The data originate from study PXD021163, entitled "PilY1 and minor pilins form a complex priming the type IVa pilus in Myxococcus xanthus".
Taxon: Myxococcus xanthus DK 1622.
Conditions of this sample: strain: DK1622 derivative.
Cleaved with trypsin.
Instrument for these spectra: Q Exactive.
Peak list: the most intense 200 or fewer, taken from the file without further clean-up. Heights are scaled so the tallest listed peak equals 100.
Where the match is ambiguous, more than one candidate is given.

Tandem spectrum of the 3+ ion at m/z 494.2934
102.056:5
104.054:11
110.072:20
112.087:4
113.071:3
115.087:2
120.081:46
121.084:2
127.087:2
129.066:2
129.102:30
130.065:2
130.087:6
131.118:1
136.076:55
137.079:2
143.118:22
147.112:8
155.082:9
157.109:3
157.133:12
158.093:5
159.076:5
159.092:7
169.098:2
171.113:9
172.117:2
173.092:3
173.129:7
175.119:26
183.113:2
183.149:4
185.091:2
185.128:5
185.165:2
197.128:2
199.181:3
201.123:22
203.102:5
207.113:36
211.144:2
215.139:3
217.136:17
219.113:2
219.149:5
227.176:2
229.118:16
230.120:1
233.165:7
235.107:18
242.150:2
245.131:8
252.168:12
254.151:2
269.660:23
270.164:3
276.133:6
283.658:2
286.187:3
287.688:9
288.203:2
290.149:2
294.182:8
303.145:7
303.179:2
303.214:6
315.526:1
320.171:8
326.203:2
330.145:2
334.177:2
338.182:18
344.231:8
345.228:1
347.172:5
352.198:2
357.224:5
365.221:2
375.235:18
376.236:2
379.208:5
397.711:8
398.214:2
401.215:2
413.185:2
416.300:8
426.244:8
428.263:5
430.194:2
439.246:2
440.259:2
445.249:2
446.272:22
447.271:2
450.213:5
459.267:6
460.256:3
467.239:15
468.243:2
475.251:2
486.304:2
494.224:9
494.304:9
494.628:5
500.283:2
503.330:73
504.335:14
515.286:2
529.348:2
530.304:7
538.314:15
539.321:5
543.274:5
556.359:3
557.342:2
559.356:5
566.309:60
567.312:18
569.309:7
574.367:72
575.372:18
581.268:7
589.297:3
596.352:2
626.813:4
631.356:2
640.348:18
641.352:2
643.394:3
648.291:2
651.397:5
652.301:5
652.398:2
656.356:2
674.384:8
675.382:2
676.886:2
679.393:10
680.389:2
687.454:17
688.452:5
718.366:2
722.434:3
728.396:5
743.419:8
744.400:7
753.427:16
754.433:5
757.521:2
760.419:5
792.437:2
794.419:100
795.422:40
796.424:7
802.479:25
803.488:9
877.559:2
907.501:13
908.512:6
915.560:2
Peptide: YRFVIDLASLRK
Reliability: firm, 99%
Modifications: none
Monoisotopic mass: 1479.8562 Da
Error: +1.5 ppm
Intensity explained: 60%
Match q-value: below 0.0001
Source protein: Oxidoreductase, zinc-binding dehydrogenase family (MXAN_7323, Q1CVY7)
Species: Myxococcus xanthus
Precursor neutral mass: 1479.858 Da
Order not shown by the fragments: Y1-R2
Identified fragments:
ion	m/z
y1 +K	147.11
y2 +R	303.21
y3 +L	416.30
y4 +S	503.33
y4^2+	252.17
y5 +A	574.37
y5^2+	287.69
y6 +L	687.45
y6^2+	344.23
y7 +D	802.48
y8 +I	915.56
b2 +YR	320.17
b3 +F	467.24
b4 +V	566.31
b4^2+	283.66
b5 +I	679.39
b6 +D	794.42
b6^2+	397.71
b7 +L	907.50
y1-H2O	129.10
y1-NH3	130.09
y2-NH3	286.19
y4-NH3	486.30
y5-H2O	556.36
y5-NH3	557.34
b2-NH3	303.15
b3-NH3	450.21
b7-H2O^2+	445.25
a3	439.25
a4	538.31
a5	651.40
int(LA-CO)	157.13
int(AS)	159.08
int(SL-CO)	173.13
int(SL-H2O)	183.11
int(LA)	185.13
int(SL)	201.12
int(ID)	229.12
int(SLR)	357.22
int(ASLR)	428.26
imm. R-NH3	112.09
imm. F	120.08
imm. Y	136.08
imm. F M+1	121.08
imm. Y M+1	137.08
int(ID) M+1	230.12
b6^2+ M+1	398.21
b3 M+1	468.24
y4 M+1	504.34
a4 M+1	539.32
b4 M+1	567.31
y5 M+1	575.37
a5 M+1	652.40
y6 M+1	688.45
b6 M+1	795.42
b6 M+2	796.42
y7 M+1	803.49
b7 M+1	908.51
Apparently also in the isolation window: AYLAGFAFK [z=2] - b2 235.11, y2 294.18, y3 365.22, y5 569.31, y6 640.35, y7 753.43